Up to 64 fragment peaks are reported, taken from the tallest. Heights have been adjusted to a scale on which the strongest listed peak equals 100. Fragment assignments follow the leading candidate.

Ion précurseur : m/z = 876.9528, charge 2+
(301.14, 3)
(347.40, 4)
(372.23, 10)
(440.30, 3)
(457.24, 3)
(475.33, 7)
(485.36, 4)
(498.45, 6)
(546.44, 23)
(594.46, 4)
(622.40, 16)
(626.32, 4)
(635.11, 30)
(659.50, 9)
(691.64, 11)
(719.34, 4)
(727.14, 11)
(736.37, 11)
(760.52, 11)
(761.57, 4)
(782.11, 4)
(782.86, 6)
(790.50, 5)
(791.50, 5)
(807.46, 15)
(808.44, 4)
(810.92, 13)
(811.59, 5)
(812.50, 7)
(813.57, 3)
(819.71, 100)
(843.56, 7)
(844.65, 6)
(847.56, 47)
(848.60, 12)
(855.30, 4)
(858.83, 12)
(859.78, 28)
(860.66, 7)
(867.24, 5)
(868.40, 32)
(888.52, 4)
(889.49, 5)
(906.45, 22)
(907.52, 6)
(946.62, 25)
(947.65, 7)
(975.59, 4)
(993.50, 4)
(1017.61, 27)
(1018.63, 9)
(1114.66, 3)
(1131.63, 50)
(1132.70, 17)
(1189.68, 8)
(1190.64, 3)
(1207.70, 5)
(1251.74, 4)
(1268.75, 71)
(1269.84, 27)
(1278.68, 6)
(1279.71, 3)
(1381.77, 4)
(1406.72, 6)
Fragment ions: 347.40 = y3, 475.33 = y4, 546.44 = y5, 659.50 = y6, 760.52 = y7, 847.56 = y8, 946.62 = y9, 1017.61 = y10, 1131.63 = y11, 1268.75 = y12, 635.11 = y12++, 1381.77 = y13, 691.64 = y13++, 727.14 = y14++, 819.71 = y16++, 301.14 = b3, 372.23 = b4, 485.36 = b5, 622.40 = b6, 736.37 = b7, 807.46 = b8, 906.45 = b9, 993.50 = b10, 1207.70 = b12, 1278.68 = b13, 1406.72 = b14, 1114.66 = y11-NH3, 1251.74 = y12-NH3, 719.34 = b7-NH3, 790.50 = b8-NH3, 888.52 = b9-H2O, 889.49 = b9-NH3, 975.59 = b10-H2O, 1189.68 = b12-H2O, 594.46 = a6, 868.40 = precursor-H2O++, 761.57 = y7 isotope, 808.44 = b8 isotope, 848.60 = y8 isotope, 907.52 = b9 isotope, 947.65 = y9 isotope, 1018.63 = y10 isotope, 1132.70 = y11 isotope, 1269.84 = y12 isotope, 1279.71 = b13 isotope
First choice: DGQAIHNAVSTIAQTAR [99%]
Modified residues: none; Mass error: -0.2 ppm; Protein match: NADH-ubiquinone oxidoreductase 75 kDa subunit, mitochondrial (CGI_10021398, K1RIT6); Protein's organism: Magallana gigas

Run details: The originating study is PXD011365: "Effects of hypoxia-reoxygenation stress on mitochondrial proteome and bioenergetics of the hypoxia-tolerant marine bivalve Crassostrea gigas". Sample organism: Magallana gigas. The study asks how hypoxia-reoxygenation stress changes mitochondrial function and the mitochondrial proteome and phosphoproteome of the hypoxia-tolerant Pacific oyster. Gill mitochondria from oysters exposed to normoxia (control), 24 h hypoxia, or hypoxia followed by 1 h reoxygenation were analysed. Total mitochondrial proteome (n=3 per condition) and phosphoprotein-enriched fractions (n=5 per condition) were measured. Sample details: material: gill mitochondria. Peptides were produced with trypsin as the protease. Fragmented using CID. Fragment masses are of low resolution, good to about 0.5 m/z.